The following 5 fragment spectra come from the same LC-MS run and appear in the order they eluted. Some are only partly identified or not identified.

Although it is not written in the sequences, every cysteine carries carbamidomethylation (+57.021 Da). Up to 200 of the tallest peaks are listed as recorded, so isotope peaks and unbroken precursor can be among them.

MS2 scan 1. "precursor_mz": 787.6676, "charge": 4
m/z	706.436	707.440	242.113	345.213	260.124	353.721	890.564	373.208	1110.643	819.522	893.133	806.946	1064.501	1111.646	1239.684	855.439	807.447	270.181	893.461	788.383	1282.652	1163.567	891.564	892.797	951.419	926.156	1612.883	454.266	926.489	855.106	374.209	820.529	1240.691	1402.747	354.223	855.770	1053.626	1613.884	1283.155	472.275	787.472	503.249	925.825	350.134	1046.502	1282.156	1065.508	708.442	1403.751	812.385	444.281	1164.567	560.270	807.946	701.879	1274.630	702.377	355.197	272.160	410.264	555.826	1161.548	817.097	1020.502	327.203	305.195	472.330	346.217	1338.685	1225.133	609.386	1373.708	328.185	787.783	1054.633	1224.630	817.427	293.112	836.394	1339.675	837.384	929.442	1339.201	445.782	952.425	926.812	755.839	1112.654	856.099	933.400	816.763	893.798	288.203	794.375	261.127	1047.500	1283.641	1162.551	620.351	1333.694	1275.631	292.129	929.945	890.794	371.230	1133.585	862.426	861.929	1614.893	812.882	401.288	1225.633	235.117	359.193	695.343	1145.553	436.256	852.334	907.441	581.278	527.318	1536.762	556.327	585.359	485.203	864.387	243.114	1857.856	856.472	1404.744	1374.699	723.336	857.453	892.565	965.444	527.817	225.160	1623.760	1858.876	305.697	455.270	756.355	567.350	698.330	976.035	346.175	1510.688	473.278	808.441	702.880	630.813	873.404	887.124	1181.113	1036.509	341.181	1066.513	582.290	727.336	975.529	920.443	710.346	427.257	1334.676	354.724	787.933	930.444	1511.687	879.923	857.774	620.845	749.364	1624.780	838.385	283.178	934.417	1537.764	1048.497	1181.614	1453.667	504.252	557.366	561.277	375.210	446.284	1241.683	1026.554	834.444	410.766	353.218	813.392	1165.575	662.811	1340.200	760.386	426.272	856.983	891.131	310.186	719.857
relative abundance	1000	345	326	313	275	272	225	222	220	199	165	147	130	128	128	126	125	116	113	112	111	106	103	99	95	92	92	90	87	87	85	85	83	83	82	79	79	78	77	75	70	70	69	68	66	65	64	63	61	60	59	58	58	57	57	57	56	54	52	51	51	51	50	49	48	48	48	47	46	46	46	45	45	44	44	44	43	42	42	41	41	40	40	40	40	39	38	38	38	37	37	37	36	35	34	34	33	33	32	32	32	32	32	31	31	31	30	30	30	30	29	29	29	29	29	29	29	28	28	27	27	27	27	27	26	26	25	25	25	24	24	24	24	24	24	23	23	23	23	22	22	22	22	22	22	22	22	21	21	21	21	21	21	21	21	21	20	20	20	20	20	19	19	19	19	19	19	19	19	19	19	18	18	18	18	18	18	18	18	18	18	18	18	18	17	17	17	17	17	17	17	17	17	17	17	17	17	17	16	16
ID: TTGIVLDSGD[Dehydrated]GVTHTVPIYEGYALPHAILR (toss-up, 60%); alternatively TTGIVLDSGDGVT[Dehydrated]HTVPIYEGYALPHAILR (long shot, 15%); alternatively TTGIVLDS[Dehydrated]GDGVTHTVPIYEGYALPHAILR (long shot, 5%)
The fragments leave the site open.
Peak labels for the leading candidate:
235.117 int. PH
242.113 b3-H2O
243.114 b3-H2O 13C
260.124 b3
261.127 b3 13C
270.181 int. GIV
272.160 int. TGI
288.203 y2
292.129 int. GYA
293.112 int. YE
305.195 y5++
305.697 y5++ 13C
328.185 int. VLD
345.213 y6-NH3++
350.134 int. YEG
353.721 y6++
354.223 y6++ 13C
354.724 y6++ 13C2
355.197 b4-H2O
371.230 int. TGIV
373.208 b4
374.209 int. PIY
375.210 int. PIY 13C
401.288 y3
410.264 y7++
410.766 y7++ 13C
444.281 a5
445.782 y8++
446.284 y8++ 13C
454.266 b5-H2O
455.270 b5-H2O 13C
472.275 b5
472.330 y4
473.278 int. VPIY
503.249 int. PIYE
504.252 int. PIYE 13C
527.318 y9++
527.817 y9++ 13C
555.826 y10++
556.327 y10++ 13C
557.366 a6
560.270 int. PIYEG
561.277 int. PIYEG 13C
567.350 b6-H2O
585.359 b6
609.386 y5
620.351 y11++
701.879 y12++
702.377 y12++ 13C
702.880 y12++ 13C2
706.436 y6
707.440 y6 13C
708.442 y6 13C2
723.336 int. PIYEGY
806.946 y14++
807.447 y14++ 13C
807.946 y14++ 13C2
808.441 y14++ 13C3
816.763 y23+++
817.097 y23+++ 13C
817.427 y23+++ 13C2
819.522 y7
820.529 y7 13C
855.106 y24+++
855.439 y24+++ 13C
855.770 y24+++ 13C2
856.099 y24+++ 13C3
856.472 y15++
890.564 y8
891.564 y8 13C
892.565 y8 13C2
925.825 y26+++
926.156 y26+++ 13C
926.489 y26+++ 13C2
975.529 y17++
976.035 y17++ 13C
1053.626 y9
1054.633 y9 13C
1110.643 y10
1111.646 y10 13C
1112.654 y10 13C2
1181.113 y22++
1181.614 y22++ 13C
1224.630 y23++
1225.133 y23++ 13C
1225.633 y23++ 13C2
1239.684 y11
1240.691 y11 13C
1241.683 y11 13C2
1282.156 y24++
1282.652 y24++ 13C
1283.155 y24++ 13C2
1338.685 b26++
1402.747 y12
1403.751 y12 13C
1404.744 y12 13C2
1612.883 y14
1613.884 y14 13C
1614.893 y14 13C2

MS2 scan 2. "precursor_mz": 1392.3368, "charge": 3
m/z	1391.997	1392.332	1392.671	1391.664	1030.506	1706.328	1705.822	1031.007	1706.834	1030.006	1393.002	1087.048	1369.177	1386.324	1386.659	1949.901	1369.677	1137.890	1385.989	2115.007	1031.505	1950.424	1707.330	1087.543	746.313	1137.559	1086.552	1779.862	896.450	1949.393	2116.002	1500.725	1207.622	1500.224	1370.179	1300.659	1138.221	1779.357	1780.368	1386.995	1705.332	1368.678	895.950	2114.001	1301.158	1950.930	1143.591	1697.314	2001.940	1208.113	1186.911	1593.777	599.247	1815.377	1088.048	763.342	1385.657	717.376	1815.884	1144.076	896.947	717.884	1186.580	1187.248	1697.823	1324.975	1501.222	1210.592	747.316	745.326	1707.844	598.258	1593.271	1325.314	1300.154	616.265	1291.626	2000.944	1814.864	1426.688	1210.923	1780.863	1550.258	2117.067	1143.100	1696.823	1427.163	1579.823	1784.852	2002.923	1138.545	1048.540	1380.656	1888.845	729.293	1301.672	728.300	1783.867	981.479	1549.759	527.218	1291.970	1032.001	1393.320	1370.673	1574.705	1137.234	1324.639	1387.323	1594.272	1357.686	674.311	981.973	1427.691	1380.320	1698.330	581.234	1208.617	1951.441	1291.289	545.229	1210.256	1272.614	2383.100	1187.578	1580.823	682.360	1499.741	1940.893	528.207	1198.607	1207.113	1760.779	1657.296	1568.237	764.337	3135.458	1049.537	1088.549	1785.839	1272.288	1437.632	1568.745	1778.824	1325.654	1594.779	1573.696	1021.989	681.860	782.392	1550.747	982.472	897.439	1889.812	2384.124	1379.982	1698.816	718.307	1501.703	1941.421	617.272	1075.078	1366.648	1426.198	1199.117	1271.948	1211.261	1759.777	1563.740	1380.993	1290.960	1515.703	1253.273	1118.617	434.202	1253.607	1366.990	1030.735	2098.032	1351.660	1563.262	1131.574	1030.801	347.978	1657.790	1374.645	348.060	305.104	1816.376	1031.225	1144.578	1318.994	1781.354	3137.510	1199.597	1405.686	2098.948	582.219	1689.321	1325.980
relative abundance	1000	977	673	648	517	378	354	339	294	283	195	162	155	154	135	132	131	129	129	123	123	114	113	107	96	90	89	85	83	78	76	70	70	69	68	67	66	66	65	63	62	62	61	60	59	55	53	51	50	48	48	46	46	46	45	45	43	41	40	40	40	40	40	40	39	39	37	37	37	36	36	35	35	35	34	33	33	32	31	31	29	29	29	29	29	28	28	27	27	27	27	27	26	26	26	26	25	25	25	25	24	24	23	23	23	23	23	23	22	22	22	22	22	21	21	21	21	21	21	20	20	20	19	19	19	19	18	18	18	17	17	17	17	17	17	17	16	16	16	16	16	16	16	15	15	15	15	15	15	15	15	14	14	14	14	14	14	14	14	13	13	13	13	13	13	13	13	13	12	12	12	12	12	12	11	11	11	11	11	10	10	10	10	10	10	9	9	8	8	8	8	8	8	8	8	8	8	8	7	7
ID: SNTGGQAFPQSVFDHWQ[Deamidated]ILPGNPMEAGTRPYGIVQDTR at M+2 (likely, 75%); alternatively SNTGGQAFPQSVFDHWQILPGN[Deamidated]PMEAGTRPYGIVQDTR at M+2 (long shot, 15%)
Peak labels for the leading candidate:
527.218 b6-H2O
528.207 b6-NH3
545.229 b6
598.258 b7-H2O
599.247 b7-NH3
616.265 b7
617.272 b7 13C
674.311 int. PQSVFD
681.860 y12++
682.360 y12++ 13C
717.376 y13++
717.884 y13++ 13C
745.326 b8-H2O
746.313 b8-NH3
747.316 b8-NH3 13C
763.342 b8
895.950 y16++
896.450 y16++ 13C
896.947 y16++ 13C2
981.479 y18++
981.973 y18++ 13C
982.472 y18++ 13C2
1030.006 y19++
1030.506 y19++ 13C
1031.007 y19++ 13C2
1031.505 y19++ 13C3
1048.540 y9
1049.537 y9 13C
1086.552 y20++
1087.048 y20++ 13C
1087.543 y20++ 13C2
1088.048 y20++ 13C3
1143.100 y21++
1198.607 y22-H2O++
1199.117 y22-H2O++ 13C
1207.622 y22++
1290.960 y35+++
1291.289 y35+++ 13C
1291.626 y35+++ 13C2
1291.970 y35+++ 13C3
1300.659 y23++
1301.158 y23++ 13C
1324.639 y36+++
1324.975 y36+++ 13C
1325.314 y36+++ 13C2
1325.654 y36+++ 13C3
1369.177 y24++
1369.677 y24++ 13C
1370.179 y24++ 13C2
1370.673 y24++ 13C3
1385.657 precursor-H2O+++
1385.989 precursor-NH3+++
1386.324 precursor-NH3+++ 13C
1386.659 precursor-NH3+++ 13C2
1386.995 precursor-NH3+++ 13C3
1391.664 precursor+++
1391.997 precursor+++ 13C
1392.332 precursor+++ 13C2
1392.671 precursor+++ 13C3
1426.688 y25++
1500.224 y26++
1500.725 y26++ 13C
1501.222 y26++ 13C2
1549.759 y27++
1550.258 y27++ 13C
1550.747 y27++ 13C2
1563.262 b29++
1573.696 b15
1574.705 b15 13C
1593.271 y28++
1593.777 y28++ 13C
1594.272 y28++ 13C2
1594.779 y28++ 13C3
1657.296 y29++
1657.790 y29++ 13C
1696.823 y30-H2O++
1697.314 y30-H2O++ 13C
1697.823 y30-H2O++ 13C2
1698.330 y30-H2O++ 13C3
1705.822 y30++
1706.328 y30++ 13C
1706.834 y30++ 13C2
1707.330 y30++ 13C3
1759.777 b16
1760.779 b16 13C
1779.357 y31++
1779.862 y31++ 13C
1780.368 y31++ 13C2
1780.863 y31++ 13C3
1814.864 y32++
1815.377 y32++ 13C
1815.884 y32++ 13C2
1816.376 y32++ 13C3
1888.845 b17
1940.893 b36-NH3++
1949.393 b36++
1949.901 b36++ 13C
2001.940 b18
2115.007 b19
2116.002 b19 13C
2383.100 b22

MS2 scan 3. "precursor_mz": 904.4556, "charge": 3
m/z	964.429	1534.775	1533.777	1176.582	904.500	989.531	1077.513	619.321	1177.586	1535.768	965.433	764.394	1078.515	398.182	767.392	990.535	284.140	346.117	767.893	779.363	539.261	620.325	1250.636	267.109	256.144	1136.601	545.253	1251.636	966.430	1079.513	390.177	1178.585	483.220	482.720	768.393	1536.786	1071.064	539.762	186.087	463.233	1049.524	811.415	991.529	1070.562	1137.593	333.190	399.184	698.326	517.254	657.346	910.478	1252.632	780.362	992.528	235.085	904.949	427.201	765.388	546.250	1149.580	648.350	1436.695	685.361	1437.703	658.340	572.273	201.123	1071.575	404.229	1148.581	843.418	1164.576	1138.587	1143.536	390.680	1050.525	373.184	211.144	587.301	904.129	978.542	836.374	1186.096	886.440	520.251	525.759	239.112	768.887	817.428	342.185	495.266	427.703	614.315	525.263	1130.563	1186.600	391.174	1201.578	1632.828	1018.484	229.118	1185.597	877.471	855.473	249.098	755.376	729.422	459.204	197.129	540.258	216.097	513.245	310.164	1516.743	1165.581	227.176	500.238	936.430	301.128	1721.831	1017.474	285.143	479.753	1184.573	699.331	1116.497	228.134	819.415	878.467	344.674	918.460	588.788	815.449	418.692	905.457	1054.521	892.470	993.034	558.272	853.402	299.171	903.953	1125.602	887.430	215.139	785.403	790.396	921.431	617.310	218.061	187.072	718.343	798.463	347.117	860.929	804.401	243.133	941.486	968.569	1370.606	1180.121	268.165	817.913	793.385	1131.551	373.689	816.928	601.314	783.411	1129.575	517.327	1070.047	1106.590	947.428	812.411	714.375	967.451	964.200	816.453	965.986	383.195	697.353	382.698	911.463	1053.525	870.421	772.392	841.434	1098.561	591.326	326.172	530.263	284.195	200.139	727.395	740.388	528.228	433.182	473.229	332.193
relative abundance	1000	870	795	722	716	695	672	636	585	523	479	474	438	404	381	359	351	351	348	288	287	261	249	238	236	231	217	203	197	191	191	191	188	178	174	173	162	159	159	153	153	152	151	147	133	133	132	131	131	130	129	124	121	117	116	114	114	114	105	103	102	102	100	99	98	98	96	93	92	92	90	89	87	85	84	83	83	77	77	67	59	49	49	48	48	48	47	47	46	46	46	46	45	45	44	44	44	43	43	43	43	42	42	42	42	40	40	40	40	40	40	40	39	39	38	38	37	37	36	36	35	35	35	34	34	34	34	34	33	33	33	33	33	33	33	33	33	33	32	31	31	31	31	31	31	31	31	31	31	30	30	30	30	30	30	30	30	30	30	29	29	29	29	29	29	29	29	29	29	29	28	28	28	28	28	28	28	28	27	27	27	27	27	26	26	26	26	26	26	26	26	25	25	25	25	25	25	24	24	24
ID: HEPVGVCGQIVPWNFPLMMLAWK at M+2 (near certain, 99%)
Peak labels:
186.087 int. GQ
197.129 int. PV
211.144 int. PL
218.061 int. CG
239.112 a2
249.098 b2-H2O
256.144 int. PW-CO
267.109 b2
284.140 int. PW
285.143 int. PW 13C
299.171 int. GQI
301.128 int. WN
310.164 b6++
326.172 int. EPV
333.190 y2
342.185 int. PLM
346.117 int. CGQ
347.117 int. CGQ 13C
383.195 int. EPVG
390.177 b7++
390.680 b7++ 13C
398.182 int. PWN
399.184 int. PWN 13C
404.229 y3
418.692 b8++
459.204 int. CGQI
463.233 b4
482.720 b9++
483.220 b9++ 13C
495.266 y8++
513.245 int. PVGVC
520.251 b5
530.263 b10-H2O++
539.261 b10++
539.762 b10++ 13C
545.253 int. PWNF
588.788 b11++
591.326 a6
601.314 b6-H2O
617.310 y10-NH3++
619.321 b6
620.325 b6 13C
648.350 y5
657.346 int. PLMMLA
767.392 y12++
767.893 y12++ 13C
768.393 y12++ 13C2
816.928 y13++
817.428 y13++ 13C
836.374 b8
860.929 b15++
892.470 y7
936.430 a9
964.429 b9
965.433 b9 13C
965.986 b17++
966.430 b9 13C2
989.531 y8
990.535 y8 13C
991.529 y8 13C2
992.528 y8 13C3
1049.524 a10
1050.525 a10 13C
1077.513 b10
1078.515 b10 13C
1079.513 b10 13C2
1136.601 y9
1148.581 a11
1149.580 a11 13C
1176.582 b11
1177.586 b11 13C
1178.585 b11 13C2
1250.636 y10
1251.636 y10 13C
1252.632 y10 13C2
1516.743 y12-NH3
1533.777 y12
1534.775 y12 13C
1535.768 y12 13C2
1632.828 y13

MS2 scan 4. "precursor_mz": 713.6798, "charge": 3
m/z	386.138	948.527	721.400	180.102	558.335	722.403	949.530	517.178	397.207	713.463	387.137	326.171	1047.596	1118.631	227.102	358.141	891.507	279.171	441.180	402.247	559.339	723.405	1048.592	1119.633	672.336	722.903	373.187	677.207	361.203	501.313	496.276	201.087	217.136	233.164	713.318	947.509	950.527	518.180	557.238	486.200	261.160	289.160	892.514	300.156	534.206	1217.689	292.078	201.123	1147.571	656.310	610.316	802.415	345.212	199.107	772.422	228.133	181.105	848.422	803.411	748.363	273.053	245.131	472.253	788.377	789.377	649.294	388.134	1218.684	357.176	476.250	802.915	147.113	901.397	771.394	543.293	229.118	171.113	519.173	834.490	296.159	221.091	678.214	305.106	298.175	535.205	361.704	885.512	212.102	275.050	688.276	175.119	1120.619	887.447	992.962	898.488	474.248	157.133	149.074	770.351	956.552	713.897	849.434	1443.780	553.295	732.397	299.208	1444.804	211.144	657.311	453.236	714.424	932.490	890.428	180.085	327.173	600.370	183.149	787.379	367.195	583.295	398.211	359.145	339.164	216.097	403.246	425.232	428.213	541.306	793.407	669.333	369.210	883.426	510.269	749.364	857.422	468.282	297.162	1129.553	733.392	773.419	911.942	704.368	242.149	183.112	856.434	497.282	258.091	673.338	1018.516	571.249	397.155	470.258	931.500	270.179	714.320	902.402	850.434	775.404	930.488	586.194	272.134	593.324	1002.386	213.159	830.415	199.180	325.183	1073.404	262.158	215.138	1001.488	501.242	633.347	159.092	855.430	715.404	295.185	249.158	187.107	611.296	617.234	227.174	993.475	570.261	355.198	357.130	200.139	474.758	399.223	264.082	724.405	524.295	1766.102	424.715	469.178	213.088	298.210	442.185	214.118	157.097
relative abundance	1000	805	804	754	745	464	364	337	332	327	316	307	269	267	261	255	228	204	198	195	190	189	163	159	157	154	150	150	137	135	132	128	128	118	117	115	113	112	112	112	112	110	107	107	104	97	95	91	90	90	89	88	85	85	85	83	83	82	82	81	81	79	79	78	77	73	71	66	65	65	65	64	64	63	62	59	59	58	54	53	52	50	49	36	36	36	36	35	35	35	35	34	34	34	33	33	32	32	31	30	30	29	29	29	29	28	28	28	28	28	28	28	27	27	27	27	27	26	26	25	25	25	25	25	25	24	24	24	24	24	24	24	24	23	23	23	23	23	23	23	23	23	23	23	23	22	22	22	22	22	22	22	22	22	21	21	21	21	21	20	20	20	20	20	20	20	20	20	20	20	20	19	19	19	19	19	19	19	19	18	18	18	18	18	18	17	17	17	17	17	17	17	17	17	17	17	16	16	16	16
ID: CEIMCPEVAVGGIYGVLNR at M+2 (near certain, 99%)
Peak labels:
175.119 y1
214.118 int. VGG
228.133 int. AVG
270.179 int. VAV
272.134 y2-NH3
289.160 y2
300.156 int. EVA
326.171 int. PEV
327.173 int. PEV 13C
361.203 y6++
361.704 y6++ 13C
397.207 int. PEVA
398.211 int. PEVA 13C
399.223 int. EVAV
402.247 y3
403.246 y3 13C
486.200 int. CPEV
496.276 int. PEVAV
497.282 int. PEVAV 13C
501.313 y4
524.295 y10++
534.206 b4
535.205 b4 13C
541.306 y5-NH3
553.295 int. PEVAVG
558.335 y5
559.339 y5 13C
704.368 y6-NH3
721.400 y6
722.403 y6 13C
723.405 y6 13C2
724.405 y6 13C3
793.407 y15-H2O++
802.415 y15++
802.915 y15++ 13C
803.411 y15++ 13C2
834.490 y7
891.507 y8
892.514 y8 13C
931.500 y9-NH3
948.527 y9
949.530 y9 13C
950.527 y9 13C2
1047.596 y10
1048.592 y10 13C
1118.631 y11
1119.633 y11 13C
1217.689 y12
1218.684 y12 13C
1443.780 y14

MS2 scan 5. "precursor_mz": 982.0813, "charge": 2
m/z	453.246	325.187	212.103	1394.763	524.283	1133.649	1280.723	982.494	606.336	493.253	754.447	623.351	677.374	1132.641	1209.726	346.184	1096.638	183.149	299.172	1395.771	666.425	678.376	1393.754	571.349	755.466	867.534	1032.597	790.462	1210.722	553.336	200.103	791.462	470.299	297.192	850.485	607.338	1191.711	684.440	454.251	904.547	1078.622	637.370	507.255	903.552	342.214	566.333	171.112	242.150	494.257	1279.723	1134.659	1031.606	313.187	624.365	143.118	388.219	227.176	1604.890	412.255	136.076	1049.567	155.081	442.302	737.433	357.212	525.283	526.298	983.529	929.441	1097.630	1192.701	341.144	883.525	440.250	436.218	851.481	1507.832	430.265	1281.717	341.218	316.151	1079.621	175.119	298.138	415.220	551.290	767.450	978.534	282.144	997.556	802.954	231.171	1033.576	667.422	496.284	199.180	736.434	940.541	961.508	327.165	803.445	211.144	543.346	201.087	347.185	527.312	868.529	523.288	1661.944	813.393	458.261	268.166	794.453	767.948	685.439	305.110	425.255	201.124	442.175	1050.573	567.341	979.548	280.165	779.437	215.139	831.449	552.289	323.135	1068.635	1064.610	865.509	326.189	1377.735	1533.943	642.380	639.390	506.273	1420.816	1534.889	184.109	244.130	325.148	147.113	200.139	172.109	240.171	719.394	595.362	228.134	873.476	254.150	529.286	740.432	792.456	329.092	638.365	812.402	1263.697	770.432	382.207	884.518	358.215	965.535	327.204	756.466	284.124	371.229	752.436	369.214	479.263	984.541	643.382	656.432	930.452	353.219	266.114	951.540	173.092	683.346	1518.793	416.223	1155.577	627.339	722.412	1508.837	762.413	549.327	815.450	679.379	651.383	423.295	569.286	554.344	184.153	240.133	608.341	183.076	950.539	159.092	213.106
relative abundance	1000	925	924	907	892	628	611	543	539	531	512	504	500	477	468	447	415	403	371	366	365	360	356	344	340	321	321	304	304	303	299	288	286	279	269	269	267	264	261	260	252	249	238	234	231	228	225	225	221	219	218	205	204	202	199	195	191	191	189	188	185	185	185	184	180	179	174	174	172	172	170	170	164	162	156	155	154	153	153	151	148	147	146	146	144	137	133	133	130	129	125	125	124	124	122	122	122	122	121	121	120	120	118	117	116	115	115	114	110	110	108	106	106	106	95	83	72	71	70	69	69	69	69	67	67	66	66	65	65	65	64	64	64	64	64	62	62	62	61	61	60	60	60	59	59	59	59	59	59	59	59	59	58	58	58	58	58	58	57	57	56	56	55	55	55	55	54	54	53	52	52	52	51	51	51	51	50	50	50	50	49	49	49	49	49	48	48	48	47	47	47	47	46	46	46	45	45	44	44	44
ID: LLSGVTIAQGGVLPNIQAVL (near certain, 99%)
Peak labels:
199.180 a2
227.176 b2
231.171 y2
244.130 int. SGV
299.172 int. QAV
313.187 int. IAQ
325.187 int. LPN
326.189 int. LPN 13C
327.204 int. GGVL
353.219 b4-H2O
357.212 int. LSGV
358.215 int. LSGV 13C
371.229 b4
412.255 y4-H2O
430.265 y4
442.302 a5
453.246 int. PNIQ
454.251 int. PNIQ 13C
470.299 b5
524.283 int. PNIQA
525.283 int. PNIQA 13C
543.346 y5
553.336 b6-H2O
554.344 b6-H2O 13C
571.349 b6
623.351 int. PNIQAV
656.432 a7
666.425 b7-H2O
684.440 b7
685.439 b7 13C
737.433 y7-NH3
754.447 y7
755.466 b8
756.466 b8 13C
865.509 b9-H2O
867.534 y8
883.525 b9
940.541 b10
997.556 b11
1068.635 a12
1078.622 b12-H2O
1079.621 b12-H2O 13C
1096.638 b12
1191.711 b13-H2O
1209.726 b13
1210.722 b13 13C
1279.723 y13
1420.816 b15
1661.944 b17

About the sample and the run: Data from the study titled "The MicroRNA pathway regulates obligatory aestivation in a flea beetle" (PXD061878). The sample was sourced from Psylliodes chrysocephalus. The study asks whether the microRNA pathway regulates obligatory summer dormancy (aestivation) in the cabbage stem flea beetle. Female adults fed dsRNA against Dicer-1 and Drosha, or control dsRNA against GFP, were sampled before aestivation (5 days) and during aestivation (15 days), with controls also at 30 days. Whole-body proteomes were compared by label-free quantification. Experimental condition: material: whole body, adult females (pool of 4). Digest: trypsin. The mass spectrometer used was Q Exactive, with HCD as the fragmentation method.